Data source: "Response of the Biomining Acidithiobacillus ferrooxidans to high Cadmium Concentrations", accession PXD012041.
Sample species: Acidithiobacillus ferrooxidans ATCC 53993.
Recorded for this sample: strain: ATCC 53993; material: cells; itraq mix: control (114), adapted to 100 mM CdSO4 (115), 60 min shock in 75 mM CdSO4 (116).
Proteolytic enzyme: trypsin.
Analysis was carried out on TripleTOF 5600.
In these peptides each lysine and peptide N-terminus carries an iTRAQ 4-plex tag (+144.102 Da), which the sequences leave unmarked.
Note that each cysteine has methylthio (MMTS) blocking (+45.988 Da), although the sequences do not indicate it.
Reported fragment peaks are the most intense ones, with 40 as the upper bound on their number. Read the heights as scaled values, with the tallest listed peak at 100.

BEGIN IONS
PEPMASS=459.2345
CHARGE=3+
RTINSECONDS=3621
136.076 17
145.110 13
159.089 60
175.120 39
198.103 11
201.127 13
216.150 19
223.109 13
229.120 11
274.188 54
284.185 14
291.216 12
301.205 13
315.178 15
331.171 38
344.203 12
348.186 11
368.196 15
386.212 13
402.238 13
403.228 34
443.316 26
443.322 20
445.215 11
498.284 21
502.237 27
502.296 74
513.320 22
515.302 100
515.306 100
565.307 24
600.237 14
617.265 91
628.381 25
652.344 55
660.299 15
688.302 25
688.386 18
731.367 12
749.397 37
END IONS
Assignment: ADNGDAWVEVR
Chance of being right: 99%
Not ruled out: -
Modifications: only the fixed ones
Precursor error: +12.1 ppm
Bonds covered: 10 of 10
Organism: Acidithiobacillus ferrooxidans
Residues the ladder does not order: none
Fragment ions:
* 145.110 = tag ion
* 159.089 = imm(W)
* 175.120 = y1
* 216.150 = b1
* 229.120 = internal VE
* 274.188 = y2
* 331.171 = b2
* 403.228 = y3
* 445.215 = b3
* 502.237 = b4
* 502.296 = y4
* 600.237 = b5-17
* 617.265 = b5
* 688.302 = b6
* 688.386 = y5
Likely also present: RVDIPSYQVR, charge 3, m/z 459.60; its peaks: b3 515.306, y4 565.307, y5 652.344, y6 749.397